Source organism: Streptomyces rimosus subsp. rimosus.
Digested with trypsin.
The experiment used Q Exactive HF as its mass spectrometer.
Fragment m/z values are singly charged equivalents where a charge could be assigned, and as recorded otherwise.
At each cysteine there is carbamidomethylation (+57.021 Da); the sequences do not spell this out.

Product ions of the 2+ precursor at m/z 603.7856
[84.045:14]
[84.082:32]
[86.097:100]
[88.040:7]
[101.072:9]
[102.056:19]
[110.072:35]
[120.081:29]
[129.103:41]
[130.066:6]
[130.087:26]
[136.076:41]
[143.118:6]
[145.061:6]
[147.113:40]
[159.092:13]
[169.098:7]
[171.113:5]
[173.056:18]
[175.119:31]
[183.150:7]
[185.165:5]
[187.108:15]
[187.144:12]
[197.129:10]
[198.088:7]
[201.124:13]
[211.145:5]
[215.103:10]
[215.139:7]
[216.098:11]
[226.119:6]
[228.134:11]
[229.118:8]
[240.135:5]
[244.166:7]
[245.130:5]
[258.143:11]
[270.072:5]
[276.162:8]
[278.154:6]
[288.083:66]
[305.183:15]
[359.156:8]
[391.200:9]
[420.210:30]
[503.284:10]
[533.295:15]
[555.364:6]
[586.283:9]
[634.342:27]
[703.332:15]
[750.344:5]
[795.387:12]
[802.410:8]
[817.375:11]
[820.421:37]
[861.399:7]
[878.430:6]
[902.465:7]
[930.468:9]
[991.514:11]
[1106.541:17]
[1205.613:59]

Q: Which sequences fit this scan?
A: DGDVWTLN(deam)GTK, 0.99

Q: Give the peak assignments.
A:
84.082	imm K-NH3
86.097	imm L/I
88.040	a1
129.103	y1-H2O
130.087	y1-NH3
145.061	a2
147.113	y1
159.092	imm W
173.056	b2
187.108	int(DV-CO)
187.144	int(TL-CO)
197.129	int(TL-H2O)
201.124	int(LN(deam)-CO)
215.103	int(DV)
215.139	int(TL)
229.118	int(LN(deam))
258.143	y5-H2O++
270.072	b3-H2O
288.083	b3
305.183	y3
420.210	y4
533.295	y5
634.342	y6
802.410	y7-H2O
820.421	y7
902.465	y8-NH3

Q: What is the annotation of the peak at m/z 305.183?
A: The ion y3 accounts for m/z 305.183: the last 3 residues (GTK), charge 1+.

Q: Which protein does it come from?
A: Acyl-CoA dehydrogenase (acdA1, A0ABY3YTN0), residues 152 to 162.

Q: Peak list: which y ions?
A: y1, y3, y4, y5, y6 and y7.